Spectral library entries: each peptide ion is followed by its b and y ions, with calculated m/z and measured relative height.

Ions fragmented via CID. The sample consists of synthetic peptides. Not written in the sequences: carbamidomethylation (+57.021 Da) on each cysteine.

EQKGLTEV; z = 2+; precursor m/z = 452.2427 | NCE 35
247.129	80 y2
258.108	80 b2
329.182	20 b6 2+
348.177	140 y3
386.203	20 b3
393.703	160 b7 2+
443.225	1000 b4
518.282	20 y5
646.377	40 y6
657.357	20 b6
786.399	30 b7

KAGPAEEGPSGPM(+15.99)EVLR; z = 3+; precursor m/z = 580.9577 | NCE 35
175.119	51 y1
200.139	20 b2
288.203	153 y2
342.172	20 b7 2+
354.214	20 b4
370.682	82 b8 2+
380.705	1000 y6 2+
387.271	153 y3
409.215	806 y7 2+
419.209	61 b9 2+
425.251	102 b5
452.731	20 y8 2+
462.725	112 b10 2+
491.235	235 b11 2+
501.258	714 y9 2+
516.314	286 y4
529.769	571 y10 2+
539.762	31 b12 2+
554.293	337 b6
594.290	112 y11 2+
613.280	92 b13 2+
658.811	71 y12 2+
663.349	122 y5
677.801	102 b14 2+
683.336	347 b7
727.335	214 b15 2+
740.357	612 b8
742.856	92 y14 2+
760.402	796 y6
771.367	163 y15 2+
783.877	194 b16 2+
806.885	61 y16 2+
817.424	418 y7
904.456	163 y8
924.442	316 b10
981.464	255 b11
1001.508	61 y9
1058.530	20 y10

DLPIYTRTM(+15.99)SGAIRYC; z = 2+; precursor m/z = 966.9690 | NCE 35
342.112	10 y2
498.213	20 y3
739.356	50 y6
796.417	60 b14 2+
826.388	30 y7
852.913	40 y14 2+
859.467	40 b7
877.948	1000 b15 2+
909.456	740 y15 2+
1074.471	20 y9
1331.620	10 y11

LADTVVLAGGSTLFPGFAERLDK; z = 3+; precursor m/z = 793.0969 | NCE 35
300.155	20 b3
401.203	10 b4
500.271	100 b5
516.777	70 y9 2+
590.311	70 y10 2+
599.340	70 b6
646.854	40 y11 2+
697.377	60 y12 2+
712.424	100 b7
731.405	20 y6
740.893	110 y13 2+
769.404	270 y14 2+
783.461	180 b8
833.433	470 y16 2+
840.483	50 b9
889.975	380 y17 2+
897.504	20 b10
935.495	10 y8
939.510	1000 y18 2+
989.044	90 y19 2+
1032.547	140 y9
1039.568	70 y20 2+
1058.575	20 b21 2+
1097.081	160 y21 2+
1132.600	20 y22 2+
1179.616	30 y10

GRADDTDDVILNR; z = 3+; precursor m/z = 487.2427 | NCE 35
175.119	40 y1
200.601	10 b4 2+
258.169	200 y4 2+
285.167	60 b3
289.162	260 y2
307.703	50 y5 2+
308.638	20 b6 2+
365.216	50 y6 2+
366.151	30 b7 2+
400.194	30 b4
402.246	990 y3
422.730	20 y7 2+
423.665	110 b8 2+
473.254	740 y8 2+
515.221	1000 b5
529.741	880 b10 2+
530.767	510 y9 2+
586.283	270 b11 2+
588.281	30 y10 2+
614.398	60 y5
616.269	80 b6
623.799	10 y11 2+
643.305	70 b12 2+
701.850	20 y12 2+
729.425	40 y6
731.295	60 b7
844.452	10 y7
846.322	250 b8
945.391	330 b9
1058.475	30 b10

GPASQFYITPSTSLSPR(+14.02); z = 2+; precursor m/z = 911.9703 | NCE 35
286.187	10 y2
373.219	40 y3
441.209	30 b5
573.336	40 y5
588.278	40 b6
674.383	20 y6
751.341	90 b7
755.899	10 y13 2+
761.415	30 y7
799.415	10 y14 2+
834.933	10 y15 2+
858.468	1000 y8
864.425	260 b8
883.460	20 y16 2+
959.516	860 y9
965.473	260 b9
1072.600	420 y10
1149.557	10 b11
1235.663	410 y11
1250.605	20 b12
1382.731	220 y12
1450.721	30 b14
1510.790	30 y13
1537.753	30 b15

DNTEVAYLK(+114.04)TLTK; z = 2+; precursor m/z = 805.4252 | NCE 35
230.077	20 b2
248.160	80 y2
331.125	30 b3
361.245	70 y3
460.167	110 b4
462.292	290 y4
490.792	30 y7 2+
526.311	20 y8 2+
559.236	150 b5
574.783	20 b9 2+
575.845	30 y9 2+
625.307	20 b10 2+
630.273	130 b6
640.366	50 y10 2+
681.849	160 b11 2+
690.890	210 y11 2+
704.430	520 y5
732.372	60 b12 2+
747.912	530 y12 2+
793.336	100 b7
817.514	450 y6
906.420	130 b8
980.578	720 y7
1051.615	1000 y8
1148.558	120 b9
1150.683	430 y9
1249.606	30 b10
1279.726	100 y10
1362.690	120 b11
1380.773	20 y11
1463.738	70 b12

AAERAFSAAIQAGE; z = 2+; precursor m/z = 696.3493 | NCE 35
205.082	37 y2
276.119	130 y3
404.178	444 y4
428.225	56 b4
438.222	56 b9 2+
494.764	185 b10 2+
499.262	74 b5
517.262	333 y5
558.793	389 b11 2+
588.299	333 y6
594.312	852 b12 2+
622.823	685 b13 2+
625.312	130 y12 2+
646.331	315 b6
659.336	259 y7
660.831	148 y13 2+
733.363	148 b7
746.368	315 y8
804.400	370 b8
875.437	500 b9
893.436	56 y9
964.473	37 y10
988.521	1000 b10
1116.580	426 b11
1120.575	37 y11
1187.617	56 b12

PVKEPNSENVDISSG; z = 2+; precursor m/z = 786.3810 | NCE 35
250.103	60 y3
325.223	120 b3
363.187	60 y4
441.222	20 b8 2+
454.266	340 b4
478.214	90 y5
498.243	60 b9 2+
547.777	70 b10 2+
551.319	40 b5
577.283	70 y6
605.291	1000 b11 2+
661.833	740 b12 2+
665.362	170 b6
688.320	80 y13 2+
691.326	170 y7
705.349	460 b13 2+
737.855	30 y14 2+
748.865	430 b14 2+
752.394	210 b7
820.368	40 y8
881.436	360 b8
907.400	40 y9
995.479	210 b9
1021.443	20 y10
1094.548	640 b10
1118.496	350 y11
1209.575	580 b11
1247.539	170 y12
1322.659	330 b12
1375.634	220 y13
1409.691	20 b13
1474.702	20 y14

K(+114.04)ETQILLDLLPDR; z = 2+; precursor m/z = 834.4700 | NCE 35
290.146	10 y2
372.188	150 b2
387.199	940 y3
473.235	50 b3
500.283	450 y4
598.356	20 y10 2+
601.294	70 b4
613.367	470 y5
713.401	20 y12 2+
714.378	310 b5
728.394	510 y6
827.462	60 b6
841.478	250 y7
940.546	300 b7
954.562	590 y8
1055.573	230 b8
1067.646	220 y9
1168.657	350 b9
1195.704	120 y10
1281.741	1000 b10
1296.752	370 y11
1378.794	10 b11
1425.795	20 y12
1493.821	40 b12

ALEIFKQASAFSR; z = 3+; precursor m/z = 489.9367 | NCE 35
175.119	10 y1
185.128	140 b2
205.113	20 y3 2+
240.632	20 y4 2+
262.151	40 y2
284.148	40 y5 2+
314.171	70 b3
319.666	20 y6 2+
351.713	20 b6 2+
383.696	50 y7 2+
409.219	260 y3
415.742	130 b7 2+
427.255	80 b4
447.743	80 y8 2+
451.261	190 b8 2+
480.257	150 y4
521.277	470 y9 2+
530.295	120 b10 2+
567.289	200 y5
574.324	60 b5
577.819	350 y10 2+
603.830	40 b11 2+
638.326	60 y6
642.341	1000 y11 2+
647.346	30 b12 2+
698.883	20 y12 2+
702.419	30 b6
766.384	10 y7
830.477	30 b7
901.514	20 b8

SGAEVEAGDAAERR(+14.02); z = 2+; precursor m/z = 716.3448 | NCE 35
216.098	20 b3
345.140	390 b4
394.704	10 y7 2+
430.223	290 y8 2+
444.209	130 b5
474.278	80 y3
494.744	30 y9 2+
544.278	310 y10 2+
545.315	120 y4
573.251	140 b6
608.799	140 y11 2+
616.353	1000 y5
622.281	180 b13 2+
644.289	360 b7
672.829	150 y13 2+
701.310	240 b8
731.379	60 y6
788.401	40 y7
816.337	370 b9
859.438	110 y8
887.374	40 b10
958.411	100 b11
988.481	50 y9
1087.454	90 b12
1243.555	110 b13

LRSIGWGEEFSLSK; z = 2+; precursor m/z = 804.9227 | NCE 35
234.145	120 y2
270.192	80 b2
347.229	120 y3
357.224	80 b3
385.719	10 b7 2+
434.261	260 y4
448.722	10 y8 2+
450.240	20 b8 2+
470.309	160 b4
514.762	30 b9 2+
527.330	130 b5
541.761	30 y9 2+
570.272	30 y10 2+
581.329	420 y5
588.296	40 b10 2+
626.814	20 y11 2+
631.812	70 b11 2+
670.330	50 y12 2+
688.354	60 b12 2+
710.372	330 y6
713.409	450 b6
731.870	130 b13 2+
748.381	140 y13 2+
770.431	140 b7
839.415	70 y7
896.436	360 y8
899.473	590 b8
1028.516	870 b9
1082.515	160 y9
1139.537	350 y10
1175.584	530 b10
1252.621	100 y11
1262.616	470 b11
1339.653	270 y12
1375.700	1000 b12
1462.733	430 b13